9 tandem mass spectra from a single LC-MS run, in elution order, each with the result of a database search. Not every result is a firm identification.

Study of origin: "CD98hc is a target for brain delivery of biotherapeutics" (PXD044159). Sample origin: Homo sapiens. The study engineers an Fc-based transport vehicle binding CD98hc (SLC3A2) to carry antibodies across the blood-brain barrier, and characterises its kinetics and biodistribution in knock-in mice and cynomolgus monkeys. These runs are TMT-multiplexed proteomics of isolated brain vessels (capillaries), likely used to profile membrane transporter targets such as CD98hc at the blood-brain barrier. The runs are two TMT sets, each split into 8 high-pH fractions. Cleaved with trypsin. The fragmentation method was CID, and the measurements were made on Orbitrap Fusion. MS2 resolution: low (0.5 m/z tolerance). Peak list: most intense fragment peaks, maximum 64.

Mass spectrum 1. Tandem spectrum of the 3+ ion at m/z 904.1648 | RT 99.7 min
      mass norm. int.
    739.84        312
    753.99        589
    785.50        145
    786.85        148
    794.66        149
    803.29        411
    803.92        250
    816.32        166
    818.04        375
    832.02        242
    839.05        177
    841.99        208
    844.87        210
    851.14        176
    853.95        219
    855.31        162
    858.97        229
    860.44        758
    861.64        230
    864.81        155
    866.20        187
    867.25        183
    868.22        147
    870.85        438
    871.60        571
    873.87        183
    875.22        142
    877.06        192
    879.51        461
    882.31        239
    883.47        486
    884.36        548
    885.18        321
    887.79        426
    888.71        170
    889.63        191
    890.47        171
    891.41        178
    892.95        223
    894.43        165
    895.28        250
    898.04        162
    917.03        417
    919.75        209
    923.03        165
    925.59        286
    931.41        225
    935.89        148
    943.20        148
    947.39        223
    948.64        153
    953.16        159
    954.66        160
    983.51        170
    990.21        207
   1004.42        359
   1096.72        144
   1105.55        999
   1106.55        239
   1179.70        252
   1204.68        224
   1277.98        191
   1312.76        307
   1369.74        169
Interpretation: [TMT6plex]-TVHFAVVITDGHVTGSPC[Carbamidomethyl]GGIK[TMT6plex], 99%
Taxon: Homo sapiens
Residues the ladder does not order: T1-A5, T9-D10, P17-K22
Fragment matches: b12^2 = 753.99, b5 = 785.50, b13^2 = 803.29, b14^2 = 853.95, y6 = 860.44, b6 = 884.36, b6 isotope = 885.18, y7 = 947.39, b7 = 983.51, y8 = 1004.42, b8 = 1096.72, y9 = 1105.55, y9 isotope = 1106.55, b9-18 = 1179.70, y10 = 1204.68, b10 = 1312.76, b11 = 1369.74

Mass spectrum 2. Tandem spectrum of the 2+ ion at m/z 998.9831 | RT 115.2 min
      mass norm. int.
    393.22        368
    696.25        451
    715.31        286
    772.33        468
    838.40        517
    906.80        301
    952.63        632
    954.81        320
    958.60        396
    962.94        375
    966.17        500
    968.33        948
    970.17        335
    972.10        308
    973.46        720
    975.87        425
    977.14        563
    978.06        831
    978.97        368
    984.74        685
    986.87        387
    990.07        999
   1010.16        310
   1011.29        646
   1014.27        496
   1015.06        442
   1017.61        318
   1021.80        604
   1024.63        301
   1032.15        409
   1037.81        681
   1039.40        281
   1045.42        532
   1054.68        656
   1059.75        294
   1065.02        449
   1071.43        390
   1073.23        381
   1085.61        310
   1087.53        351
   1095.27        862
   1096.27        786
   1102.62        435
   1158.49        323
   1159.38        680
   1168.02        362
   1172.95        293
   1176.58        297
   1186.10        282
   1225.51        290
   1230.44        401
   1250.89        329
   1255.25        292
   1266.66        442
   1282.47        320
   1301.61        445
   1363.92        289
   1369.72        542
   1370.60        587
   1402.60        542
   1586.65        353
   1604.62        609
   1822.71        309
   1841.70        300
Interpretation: [TMT6plex]-YW[Oxidation]TAANSWGPAWGER, 90%
Taxon: Homo sapiens
Residues the ladder does not order: P10-E14
Fragment matches: b1 = 393.22, b3 = 696.25, y6 = 715.31, y7 = 772.33, b5 = 838.40, p-18^2 = 990.07, b7 = 1039.40, y9 = 1045.42, y10 = 1159.38, b8 = 1225.51, y11 = 1230.44, b9 = 1282.47, y12 = 1301.61, y13 = 1402.60, y14 = 1604.62, b14 = 1822.71

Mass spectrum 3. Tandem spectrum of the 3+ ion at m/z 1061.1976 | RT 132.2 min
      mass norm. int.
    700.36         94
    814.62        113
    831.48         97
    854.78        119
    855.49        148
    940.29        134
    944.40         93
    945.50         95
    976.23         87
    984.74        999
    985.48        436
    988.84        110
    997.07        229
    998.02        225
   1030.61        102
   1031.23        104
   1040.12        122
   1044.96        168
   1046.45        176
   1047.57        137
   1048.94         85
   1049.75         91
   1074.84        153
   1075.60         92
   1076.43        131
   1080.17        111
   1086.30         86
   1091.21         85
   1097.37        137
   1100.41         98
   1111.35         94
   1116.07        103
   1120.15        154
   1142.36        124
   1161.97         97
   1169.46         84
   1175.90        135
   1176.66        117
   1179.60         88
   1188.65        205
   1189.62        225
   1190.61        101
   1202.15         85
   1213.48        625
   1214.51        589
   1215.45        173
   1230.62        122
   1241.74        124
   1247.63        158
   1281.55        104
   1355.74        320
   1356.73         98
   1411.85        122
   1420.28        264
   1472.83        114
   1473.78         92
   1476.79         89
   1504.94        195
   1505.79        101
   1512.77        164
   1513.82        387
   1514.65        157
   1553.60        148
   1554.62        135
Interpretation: [TMT6plex]-LENNMLMLPSVRPQDAGTYVC[Carbamidomethyl]TATN[Deamidated]R, 40%; alternatively [TMT6plex]-LENNMLMLPSVRPQDAGTYVC[Carbamidomethyl]TATNR picked at isotope +1, 20%; alternatively [TMT6plex]-LENNMLMLPSVRPQ[Deamidated]DAGTYVC[Carbamidomethyl]TATNR, 10%
Fragment matches, assuming the first: b4 = 700.36, b12^2 = 814.62, b5 = 831.48, b6 = 944.40, b15^2 = 984.74, y8 = 985.48, y9 = 1086.30, b8 = 1188.65, y22^2 = 1241.74, y24^2 = 1355.74, y25^2 = 1420.28

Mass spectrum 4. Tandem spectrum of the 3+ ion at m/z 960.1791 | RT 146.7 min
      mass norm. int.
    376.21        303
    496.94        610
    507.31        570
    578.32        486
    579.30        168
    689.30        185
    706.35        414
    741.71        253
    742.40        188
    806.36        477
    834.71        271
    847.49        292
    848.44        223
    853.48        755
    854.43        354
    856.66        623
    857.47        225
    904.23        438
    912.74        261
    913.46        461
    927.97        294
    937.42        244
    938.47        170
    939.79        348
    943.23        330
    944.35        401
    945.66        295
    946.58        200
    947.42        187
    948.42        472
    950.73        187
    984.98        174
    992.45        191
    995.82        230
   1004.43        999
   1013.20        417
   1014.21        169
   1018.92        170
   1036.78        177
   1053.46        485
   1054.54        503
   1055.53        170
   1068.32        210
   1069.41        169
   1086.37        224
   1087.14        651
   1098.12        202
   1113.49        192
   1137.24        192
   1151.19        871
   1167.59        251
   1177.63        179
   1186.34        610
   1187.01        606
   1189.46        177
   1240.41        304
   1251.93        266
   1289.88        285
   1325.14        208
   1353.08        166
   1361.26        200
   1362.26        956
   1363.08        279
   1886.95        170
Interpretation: [TMT6plex]-AVTGYRDPYTEQ[Deamidated]TISLFQAMK[TMT6plex], 65%; alternatively [TMT6plex]-AVTGYRDPYTEQTISLFQAMK[TMT6plex] picked at isotope +1, 10%
Fragment matches, assuming the first: y1 = 376.21, b7^2 = 496.94, y2 = 507.31, y3 = 578.32, y3 isotope = 579.30, y4-17 = 689.30, y4 = 706.35, b11^2 = 741.71, b12^2 = 806.36, y5 = 853.48, y5 isotope = 854.43, b13^2 = 856.66, b14^2 = 913.46, y14^2 = 944.35, b7 = 992.45, b16-18^2 = 1004.43, b16^2 = 1013.20, y7 = 1053.46, b17^2 = 1087.14, b18^2 = 1151.19, b19-18^2 = 1177.63, b19^2 = 1186.34, y18^2 = 1189.46, y19^2 = 1240.41, b20^2 = 1251.93, y20^2 = 1289.88, y14 = 1886.95

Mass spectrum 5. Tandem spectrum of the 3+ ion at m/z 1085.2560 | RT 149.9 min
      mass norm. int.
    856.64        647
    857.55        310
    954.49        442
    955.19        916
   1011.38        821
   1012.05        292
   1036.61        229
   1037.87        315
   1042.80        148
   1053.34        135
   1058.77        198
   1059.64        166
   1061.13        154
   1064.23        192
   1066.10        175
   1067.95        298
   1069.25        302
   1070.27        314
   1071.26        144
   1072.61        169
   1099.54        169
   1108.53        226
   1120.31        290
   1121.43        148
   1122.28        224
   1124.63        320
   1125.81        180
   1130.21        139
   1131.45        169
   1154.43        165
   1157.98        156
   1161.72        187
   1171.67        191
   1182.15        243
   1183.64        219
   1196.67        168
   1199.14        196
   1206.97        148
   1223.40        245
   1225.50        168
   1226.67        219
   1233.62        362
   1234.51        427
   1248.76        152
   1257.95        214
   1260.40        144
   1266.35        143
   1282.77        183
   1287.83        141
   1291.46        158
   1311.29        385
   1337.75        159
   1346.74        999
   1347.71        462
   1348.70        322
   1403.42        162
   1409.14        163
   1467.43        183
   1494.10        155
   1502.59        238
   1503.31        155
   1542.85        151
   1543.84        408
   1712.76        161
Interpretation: HIAQLAGNSDLILPVPAFNVINGGSHAGNK[TMT6plex], 90%
Taxon: Homo sapiens
Residues the ladder does not order: H1-I2, A3-N8, P14-V15, P16-A17, F18-N19, N22-G24, S25-K30
Fragment matches: y15^2 = 856.64, y17^2 = 954.49, y18^2 = 1011.38, y19^2 = 1067.95, y9 = 1070.27, y9 isotope = 1071.26, y20^2 = 1124.63, y21^2 = 1182.15, y10 = 1183.64, b24^2 = 1206.97, y22^2 = 1225.50, b12 = 1233.62, y11 = 1282.77, b13 = 1346.74, b13 isotope = 1347.71, y28^2 = 1502.59, b15 = 1542.85, y13 = 1543.84

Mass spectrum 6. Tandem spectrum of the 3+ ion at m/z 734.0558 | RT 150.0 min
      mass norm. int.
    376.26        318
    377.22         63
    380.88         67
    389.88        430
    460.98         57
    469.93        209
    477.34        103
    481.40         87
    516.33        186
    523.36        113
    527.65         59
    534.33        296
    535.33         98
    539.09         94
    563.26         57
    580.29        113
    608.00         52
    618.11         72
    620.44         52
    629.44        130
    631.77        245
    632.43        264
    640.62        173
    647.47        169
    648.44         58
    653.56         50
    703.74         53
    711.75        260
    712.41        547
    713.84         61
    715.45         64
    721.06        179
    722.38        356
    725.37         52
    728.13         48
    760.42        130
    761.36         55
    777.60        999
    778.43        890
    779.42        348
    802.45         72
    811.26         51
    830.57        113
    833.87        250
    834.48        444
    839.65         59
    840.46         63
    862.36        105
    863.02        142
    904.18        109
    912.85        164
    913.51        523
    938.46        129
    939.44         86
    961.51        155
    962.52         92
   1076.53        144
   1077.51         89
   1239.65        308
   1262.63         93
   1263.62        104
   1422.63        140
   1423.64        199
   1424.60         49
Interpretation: [TMT6plex]-R[Deamidated]SIQFVDWC[Carbamidomethyl]PTGFK[TMT6plex], 55%; alternatively [TMT6plex]-RSIQ[Deamidated]FVDWC[Carbamidomethyl]PTGFK[TMT6plex], 45%
Fragment matches, assuming the first: y1 = 376.26, y1 isotope = 377.22, y5^2 = 389.88, y6^2 = 469.93, b6^2 = 481.40, y2 = 523.36, b7^2 = 539.09, y3 = 580.29, y8^2 = 620.44, b8^2 = 631.77, b9^2 = 711.75, b4 = 715.45, p-18^3 = 728.13, b10^2 or y5-18 = 760.42, y5 = 778.43, y5 isotope = 779.42, b12-18^2 = 830.57, a5 = 834.48, b12^2 = 839.65, b5 = 862.36, b13^2 = 912.85, y6 = 938.46, y6 isotope = 939.44, b6 = 961.51, b6 isotope = 962.52, b7 = 1076.53, b7 isotope = 1077.51, y8 = 1239.65, b8 = 1262.63, b9 = 1422.63

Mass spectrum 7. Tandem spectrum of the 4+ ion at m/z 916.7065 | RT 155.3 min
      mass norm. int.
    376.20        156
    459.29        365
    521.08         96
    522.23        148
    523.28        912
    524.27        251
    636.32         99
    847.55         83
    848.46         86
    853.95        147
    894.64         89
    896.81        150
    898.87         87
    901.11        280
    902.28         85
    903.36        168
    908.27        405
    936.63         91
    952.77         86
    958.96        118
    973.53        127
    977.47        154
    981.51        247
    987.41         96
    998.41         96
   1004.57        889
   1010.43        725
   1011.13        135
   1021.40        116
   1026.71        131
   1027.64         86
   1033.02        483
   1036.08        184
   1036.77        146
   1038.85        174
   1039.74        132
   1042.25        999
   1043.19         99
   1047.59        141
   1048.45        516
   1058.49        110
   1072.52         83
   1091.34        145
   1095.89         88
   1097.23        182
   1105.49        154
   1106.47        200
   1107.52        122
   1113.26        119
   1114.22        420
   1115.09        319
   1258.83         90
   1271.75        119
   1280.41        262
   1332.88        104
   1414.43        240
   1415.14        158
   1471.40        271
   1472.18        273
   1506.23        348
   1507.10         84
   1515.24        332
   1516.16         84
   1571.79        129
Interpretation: [TMT6plex]-C[Carbamidomethyl]PETLFQPSFIGMESAGIHETTYNSIM[Oxidation]K[TMT6plex] picked at isotope +1, 55%
Fragment matches: y1 = 376.20, a2 = 459.29, y2 = 523.28, y2 isotope = 524.27, y3 = 636.32, y14^2 = 898.87, b6 or b15^2 = 977.47, b7 = 1105.49, y18^2 = 1114.22, y25-18^2 = 1515.24

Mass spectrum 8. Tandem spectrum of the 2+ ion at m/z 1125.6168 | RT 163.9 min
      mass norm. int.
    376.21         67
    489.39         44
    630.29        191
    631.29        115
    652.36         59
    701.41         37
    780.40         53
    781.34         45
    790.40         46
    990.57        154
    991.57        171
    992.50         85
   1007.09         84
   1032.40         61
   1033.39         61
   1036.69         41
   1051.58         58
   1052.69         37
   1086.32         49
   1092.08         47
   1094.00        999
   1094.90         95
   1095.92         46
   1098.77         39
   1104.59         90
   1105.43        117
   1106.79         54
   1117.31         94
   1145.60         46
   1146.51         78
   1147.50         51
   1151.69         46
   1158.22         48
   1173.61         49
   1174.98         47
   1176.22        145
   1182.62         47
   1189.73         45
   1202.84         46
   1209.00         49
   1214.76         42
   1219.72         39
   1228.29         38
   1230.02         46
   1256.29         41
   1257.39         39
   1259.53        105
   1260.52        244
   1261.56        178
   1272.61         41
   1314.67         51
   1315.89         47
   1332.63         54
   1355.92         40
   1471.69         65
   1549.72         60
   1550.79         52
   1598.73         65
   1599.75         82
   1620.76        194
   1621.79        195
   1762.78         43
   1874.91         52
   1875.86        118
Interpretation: [TMT6plex]-ALTDAGC[Carbamidomethyl]N[Deamidated]LNPLQYIK[TMT6plex], 45%; alternatively [TMT6plex]-ALTDAGC[Carbamidomethyl]NLN[Deamidated]PLQYIK[TMT6plex], 40%; alternatively [TMT6plex]-ALTDAGC[Carbamidomethyl]NLNPLQ[Deamidated]YIK[TMT6plex], 10%
Taxon: Homo sapiens
Fragment matches, assuming the first: y1 = 376.21, y2 = 489.39, b4 = 630.29, y3 = 652.36, b5 = 701.41, y4 = 780.40, y6 = 990.57, b8 = 1033.39, y7 = 1104.59, p-17^2 = 1117.31, b9 = 1146.51, b9 isotope = 1147.50, b10 = 1260.52, b10 isotope = 1261.56, y9-18 = 1314.67, y9 = 1332.63, y11 = 1549.72, y11 isotope = 1550.79, b13 = 1598.73, y12 = 1620.76, y12 isotope = 1621.79, b15 = 1874.91

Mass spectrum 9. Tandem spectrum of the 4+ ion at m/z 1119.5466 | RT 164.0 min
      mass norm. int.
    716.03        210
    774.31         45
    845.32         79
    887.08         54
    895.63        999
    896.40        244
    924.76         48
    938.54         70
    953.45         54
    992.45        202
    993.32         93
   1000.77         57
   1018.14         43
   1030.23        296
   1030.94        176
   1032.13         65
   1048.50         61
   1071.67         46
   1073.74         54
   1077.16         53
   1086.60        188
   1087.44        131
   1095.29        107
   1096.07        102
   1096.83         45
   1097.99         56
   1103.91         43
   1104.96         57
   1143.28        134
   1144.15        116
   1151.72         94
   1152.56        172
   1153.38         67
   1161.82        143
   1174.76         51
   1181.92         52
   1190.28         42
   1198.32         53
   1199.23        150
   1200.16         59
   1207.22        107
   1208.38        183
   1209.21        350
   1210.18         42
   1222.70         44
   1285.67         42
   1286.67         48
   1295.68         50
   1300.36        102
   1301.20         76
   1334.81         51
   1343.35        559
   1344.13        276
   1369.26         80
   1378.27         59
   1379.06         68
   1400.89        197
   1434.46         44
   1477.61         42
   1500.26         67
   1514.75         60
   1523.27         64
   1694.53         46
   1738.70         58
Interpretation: [TMT6plex]-SNTGGQAFPQC[Carbamidomethyl]VFDHWQILPGDPFDNSSRPSQVVAETR picked at isotope +1, 75%; alternatively [TMT6plex]-SNTGGQAFPQC[Carbamidomethyl]VFDHWQ[Deamidated]ILPGDPFDNSSRPSQVVAETR, 10%
Taxon: Homo sapiens
Fragment matches, assuming the first: y13^2 = 716.03, b6 = 774.31, b7 = 845.32, y16^2 = 895.63, b15^2 = 938.54, b8 = 992.45, b8 isotope = 993.32, y19^2 = 1030.23, y20^2 or y28^3 = 1086.60, y21^2 = 1143.28, y30^3 = 1161.82, y22^2 = 1207.22, b19^2 = 1208.38, b21^2 = 1285.67, y23^2 = 1300.36, b22^2 = 1343.35, b14 = 1738.70